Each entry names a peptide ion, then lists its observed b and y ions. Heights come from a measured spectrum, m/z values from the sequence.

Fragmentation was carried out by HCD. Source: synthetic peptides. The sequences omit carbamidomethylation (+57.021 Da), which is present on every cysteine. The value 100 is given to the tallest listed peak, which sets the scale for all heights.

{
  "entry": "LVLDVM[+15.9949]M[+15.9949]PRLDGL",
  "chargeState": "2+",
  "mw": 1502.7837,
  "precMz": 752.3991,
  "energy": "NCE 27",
  "data": [[132.102, 5, "y1"], [189.123, 4, "y2"], [213.160, 100, "b2"], [304.150, 2, "y3"], [326.244, 11, "b3"], [441.271, 24, "b4"], [482.733, 5, "y8 2+"], [532.267, 22, "y9 2+"], [540.339, 9, "b5"], [589.781, 4, "y10 2+"], [646.323, 56, "y11 2+"], [670.388, 51, "y6"], [686.852, 22, "b12 2+"], [687.375, 11, "b6"], [695.857, 9, "y12 2+"], [817.424, 29, "y7"], [834.410, 4, "b7"], [964.459, 51, "y8"], [1063.527, 27, "y9"], [1178.554, 55, "y10"], [1291.638, 56, "y11"], [1372.696, 2, "b12"], [1390.707, 2, "y12"]]
}

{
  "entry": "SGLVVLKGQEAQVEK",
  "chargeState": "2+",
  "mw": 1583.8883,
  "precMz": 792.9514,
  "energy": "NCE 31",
  "data": [[147.113, 17, "y1"], [258.145, 100, "b3"], [276.155, 23, "y2"], [357.213, 87, "b4"], [375.224, 19, "y3"], [456.282, 54, "b5"], [503.282, 8, "y4"], [508.772, 10, "y9 2+"], [565.314, 10, "y10 2+"], [569.366, 17, "b6"], [574.320, 15, "y5"], [605.843, 4, "b12 2+"], [614.848, 17, "y11 2+"], [655.377, 2, "b13 2+"], [664.383, 17, "y12 2+"], [697.461, 2, "b7"], [703.362, 10, "y6"], [720.925, 4, "y13 2+"], [754.482, 6, "b8"], [831.421, 12, "y7"], [882.541, 6, "b9"], [888.442, 94, "y8"], [1011.583, 6, "b10"], [1016.537, 62, "y9"], [1082.620, 12, "b11"], [1129.621, 60, "y10"], [1210.679, 12, "b12"], [1228.690, 38, "y11"], [1309.747, 6, "b13"], [1327.758, 8, "y12"], [1438.790, 4, "b14"]]
}

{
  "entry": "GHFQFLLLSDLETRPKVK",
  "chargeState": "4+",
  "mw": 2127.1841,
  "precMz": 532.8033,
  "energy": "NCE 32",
  "data": [[147.113, 21, "y1"], [195.088, 5, "b2"], [246.181, 6, "y2"], [309.145, 1, "b5 2+"], [342.156, 5, "b3"], [364.742, 2, "y6 2+"], [365.687, 6, "b6 2+"], [422.229, 3, "b7 2+"], [429.254, 3, "y11 3+"], [470.215, 18, "b4"], [471.329, 6, "y4"], [485.806, 15, "y8 2+"], [543.319, 15, "y9 2+"], [586.835, 92, "y10 2+"], [617.283, 47, "b5"], [628.344, 2, "b16 3+"], [643.377, 100, "y11 2+"], [699.919, 50, "y12 2+"], [728.478, 7, "y6"], [730.367, 41, "b6"], [756.461, 3, "y13 2+"], [843.451, 19, "b7"], [857.520, 9, "y7"], [970.604, 4, "y8"], [1085.631, 3, "y9"], [1172.663, 7, "y10"]]
}

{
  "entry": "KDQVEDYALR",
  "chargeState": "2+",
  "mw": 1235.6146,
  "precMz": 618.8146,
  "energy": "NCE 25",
  "data": [[175.119, 20, "y1"], [244.129, 40, "b2"], [522.303, 80, "y4"], [637.330, 40, "y5"], [715.326, 40, "b6"], [766.373, 80, "y6"], [865.441, 40, "y7"], [993.500, 40, "y8"], [1108.527, 100, "y9"]]
}

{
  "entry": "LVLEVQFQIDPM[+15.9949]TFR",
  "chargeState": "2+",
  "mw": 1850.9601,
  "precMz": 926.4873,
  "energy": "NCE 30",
  "data": [[175.119, 13, "y1"], [213.160, 46, "b2"], [322.187, 6, "y2"], [326.244, 22, "b3"], [423.235, 3, "y3"], [455.286, 41, "b4"], [554.355, 15, "b5"], [667.323, 100, "y5"], [682.413, 9, "b6"], [782.350, 33, "y6"], [829.482, 9, "b7"], [895.434, 30, "y7"], [957.540, 4, "b8"], [1023.493, 32, "y8"], [1070.625, 3, "b9"], [1170.561, 43, "y9"], [1298.620, 41, "y10"], [1397.688, 15, "y11"], [1526.731, 3, "y12"], [1639.815, 3, "y13"]]
}

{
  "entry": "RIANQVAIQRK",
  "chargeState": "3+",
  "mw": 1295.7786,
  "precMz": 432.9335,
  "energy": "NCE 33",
  "data": [[147.113, 6, "y1"], [171.118, 2, "b3 2+"], [228.140, 8, "b4 2+"], [270.192, 14, "b2"], [272.682, 4, "y4 2+"], [292.169, 8, "b5 2+"], [303.214, 3, "y2"], [308.200, 6, "y5 2+"], [341.230, 18, "b3"], [431.272, 21, "y3"], [455.272, 46, "b4"], [544.357, 33, "y4"], [583.331, 75, "b5"], [615.394, 100, "y5"], [682.399, 7, "b6"], [714.462, 13, "y6"], [753.437, 4, "b7"]]
}

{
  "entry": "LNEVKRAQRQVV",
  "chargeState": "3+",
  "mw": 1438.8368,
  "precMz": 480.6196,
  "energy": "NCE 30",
  "data": [[228.134, 9, "b2"], [357.177, 3, "b3"], [428.759, 2, "y7 2+"], [492.807, 13, "y8 2+"], [542.341, 22, "y9 2+"], [548.323, 1, "b9 2+"], [606.862, 59, "y10 2+"], [612.352, 1, "b10 2+"], [661.886, 1, "b11 2+"], [663.884, 100, "y11 2+"]]
}

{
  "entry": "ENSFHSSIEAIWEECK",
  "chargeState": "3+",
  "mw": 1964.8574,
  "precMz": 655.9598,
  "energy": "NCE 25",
  "data": [[147.113, 5, "y1"], [307.143, 10, "y2"], [376.158, 21, "y5 2+"], [432.700, 10, "y6 2+"], [436.186, 10, "y3"], [451.704, 1, "b8 2+"], [468.218, 2, "y7 2+"], [516.225, 12, "b9 2+"], [551.744, 18, "b10 2+"], [565.229, 27, "y4"], [608.286, 3, "b11 2+"], [701.325, 3, "b12 2+"], [751.308, 100, "y5"], [765.847, 2, "b13 2+"], [789.316, 4, "b7"], [861.893, 8, "y14 2+"], [864.392, 20, "y6"], [902.400, 7, "b8"], [935.429, 19, "y7"], [1031.443, 11, "b9"], [1064.472, 8, "y8"], [1102.480, 39, "b10"], [1215.564, 13, "b11"]]
}

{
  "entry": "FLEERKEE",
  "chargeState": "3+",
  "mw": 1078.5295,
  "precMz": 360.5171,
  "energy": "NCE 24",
  "data": [[148.060, 3, "y1"], [261.160, 3, "b2"], [281.153, 1, "y4 2+"], [345.674, 8, "y5 2+"], [410.196, 47, "y6 2+"], [466.738, 100, "y7 2+"], [561.299, 3, "y4"], [690.342, 7, "y5"], [819.384, 4, "y6"]]
}

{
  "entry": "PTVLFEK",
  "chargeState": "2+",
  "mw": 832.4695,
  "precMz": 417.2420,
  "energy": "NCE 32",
  "data": [[147.113, 49, "y1"], [199.108, 35, "b2"], [276.155, 38, "y2"], [298.176, 24, "b3"], [411.260, 14, "b4"], [423.224, 71, "y3"], [536.308, 56, "y4"], [558.329, 5, "b5"], [635.376, 60, "y5"], [736.424, 100, "y6"]]
}

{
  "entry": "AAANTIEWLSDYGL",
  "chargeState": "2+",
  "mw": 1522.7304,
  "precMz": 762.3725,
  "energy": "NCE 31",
  "data": [[132.102, 48, "y1"], [143.081, 20, "b2"], [189.123, 100, "y2"], [214.119, 8, "b3"], [328.162, 13, "b4"], [352.187, 65, "y3"], [429.209, 44, "b5"], [467.214, 9, "y4"], [542.293, 21, "b6"], [554.246, 23, "y5"], [667.330, 26, "y6"], [671.336, 24, "b7"], [853.409, 19, "y7"], [857.415, 29, "b8"], [970.499, 19, "b9"], [1172.558, 9, "b11"]]
}

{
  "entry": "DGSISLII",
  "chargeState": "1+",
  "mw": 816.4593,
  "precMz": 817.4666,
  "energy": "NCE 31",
  "data": [[173.056, 12, "b2"], [245.186, 48, "y2"], [260.088, 83, "b3"], [373.172, 60, "b4"], [460.204, 86, "b5"], [573.288, 100, "b6"], [686.372, 43, "b7"]]
}

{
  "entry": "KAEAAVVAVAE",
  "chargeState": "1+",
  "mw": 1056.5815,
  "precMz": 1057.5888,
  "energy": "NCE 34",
  "data": [[200.139, 9, "b2"], [219.098, 2, "y2"], [329.182, 16, "b3"], [400.219, 19, "b4"], [471.256, 53, "b5"], [488.271, 2, "y5"], [570.325, 100, "b6"], [669.393, 60, "b7"], [740.430, 74, "b8"], [839.499, 37, "b9"], [910.536, 10, "b10"]]
}

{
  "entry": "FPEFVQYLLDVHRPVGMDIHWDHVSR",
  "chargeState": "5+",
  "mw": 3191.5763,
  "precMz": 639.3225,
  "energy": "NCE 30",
  "data": [[175.119, 7, "y1"], [245.128, 7, "b2"], [249.643, 4, "y4 2+"], [262.151, 4, "y2"], [361.219, 4, "y3"], [374.171, 20, "b3"], [400.196, 5, "y6 2+"], [468.725, 28, "y7 2+"], [498.278, 23, "y4"], [521.239, 12, "b4"], [525.267, 51, "y8 2+"], [582.781, 1, "y9 2+"], [613.305, 24, "y5"], [614.637, 16, "y15 3+"], [620.308, 19, "b5"], [647.660, 28, "y16 3+"], [676.812, 2, "y11 2+"], [686.003, 69, "y17 3+"], [723.697, 100, "y18 3+"], [748.366, 39, "b6"], [761.392, 34, "y19 3+"], [774.872, 8, "y13 2+"], [799.385, 42, "y6"], [815.746, 19, "y20 3+"], [858.432, 6, "y21 3+"], [891.455, 4, "y22 3+"], [911.430, 23, "b7"], [921.452, 4, "y15 2+"], [936.443, 8, "y7"], [940.478, 1, "y23 3+"], [970.987, 4, "y16 2+"], [1024.514, 5, "b8"], [1028.500, 5, "y17 2+"], [1049.528, 2, "y8"], [1085.042, 4, "y18 2+"]]
}